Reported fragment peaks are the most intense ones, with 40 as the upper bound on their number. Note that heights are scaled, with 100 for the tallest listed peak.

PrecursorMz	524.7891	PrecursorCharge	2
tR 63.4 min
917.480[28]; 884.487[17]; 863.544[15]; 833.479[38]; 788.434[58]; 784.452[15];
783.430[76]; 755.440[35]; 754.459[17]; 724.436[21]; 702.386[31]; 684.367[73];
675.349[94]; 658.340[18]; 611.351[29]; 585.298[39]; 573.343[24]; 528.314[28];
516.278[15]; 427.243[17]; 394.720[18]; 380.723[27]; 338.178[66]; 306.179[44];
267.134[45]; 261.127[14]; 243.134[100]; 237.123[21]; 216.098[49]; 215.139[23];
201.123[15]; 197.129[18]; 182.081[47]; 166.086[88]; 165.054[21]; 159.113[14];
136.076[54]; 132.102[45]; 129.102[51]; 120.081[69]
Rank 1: SQKALM[Oxidation]LEL
Confidence: 0.99
Precursor error: +0.2 ppm
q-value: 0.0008
Organism: Homo sapiens
Peak assignments: 243.134 = y2-H2O | 675.349 = b6 | 338.178 = b6 2+ | 788.434 = b7 | 216.098 = b2 | 132.102 = y1 | 833.479 = y7 | 611.351 = b6-CH4SO | 917.480 = b8 | 528.314 = b5 | 724.436 = b7-CH4SO | 394.720 = b7 2+ | 516.278 = precursor-NH3 2+

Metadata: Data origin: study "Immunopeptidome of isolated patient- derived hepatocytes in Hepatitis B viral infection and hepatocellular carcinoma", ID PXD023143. Biological source: Homo sapiens. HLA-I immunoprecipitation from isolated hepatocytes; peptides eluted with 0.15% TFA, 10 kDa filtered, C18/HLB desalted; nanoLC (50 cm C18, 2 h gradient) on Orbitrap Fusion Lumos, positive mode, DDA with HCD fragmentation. The sample: extract: HLA-I bound peptides (immunoprecipitation). Peptides analyzed as is, no protease digest. Mass spectrometer: Orbitrap Fusion Lumos. Fragmentation method: HCD.